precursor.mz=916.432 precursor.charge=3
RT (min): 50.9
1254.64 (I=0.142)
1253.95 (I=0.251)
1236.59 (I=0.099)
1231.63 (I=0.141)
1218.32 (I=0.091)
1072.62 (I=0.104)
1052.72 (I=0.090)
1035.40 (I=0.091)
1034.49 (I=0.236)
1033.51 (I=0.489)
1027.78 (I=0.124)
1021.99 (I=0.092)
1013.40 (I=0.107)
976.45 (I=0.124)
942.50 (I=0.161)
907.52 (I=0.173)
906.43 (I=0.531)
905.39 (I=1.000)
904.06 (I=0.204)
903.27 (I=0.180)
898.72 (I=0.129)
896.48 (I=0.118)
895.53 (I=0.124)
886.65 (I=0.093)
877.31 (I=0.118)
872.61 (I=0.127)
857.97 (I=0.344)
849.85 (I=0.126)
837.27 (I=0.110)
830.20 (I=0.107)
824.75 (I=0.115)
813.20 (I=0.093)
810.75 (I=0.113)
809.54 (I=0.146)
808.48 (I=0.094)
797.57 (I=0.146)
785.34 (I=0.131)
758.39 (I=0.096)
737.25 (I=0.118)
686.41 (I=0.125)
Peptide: NVGKLDAEDPDVGTGM(+15.99)VGAPAC(+57.02)GDVMR
Confidence: good
PTMs: oxidation on M16 and carbamidomethylation on C22 | Bonds covered: 6 of 26 | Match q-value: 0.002 | Observed mass: 2746.274 Da
Matched peaks: y_8 = 905.39 | y_8 iso1 = 906.43 | y_10 = 1033.51 | b_17++ = 857.97 | y_10 iso1 = 1034.49 | b_9 = 942.50 | y_16++ = 797.57 | y_9 = 976.45 | y_6 = 737.25 | b_12-NH3 = 1236.59 | b_16++ or y_7 = 808.48 | b_18++ = 886.65

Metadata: Experimental condition: organism: Azotobacter chroococcum; strain: NCIMB 8003; material: cells. Digested with trypsin. Spectra were acquired by CID fragmentation; the instrument was Orbitrap Fusion. Low-resolution MS/MS; allow 0.5 m/z on fragment masses.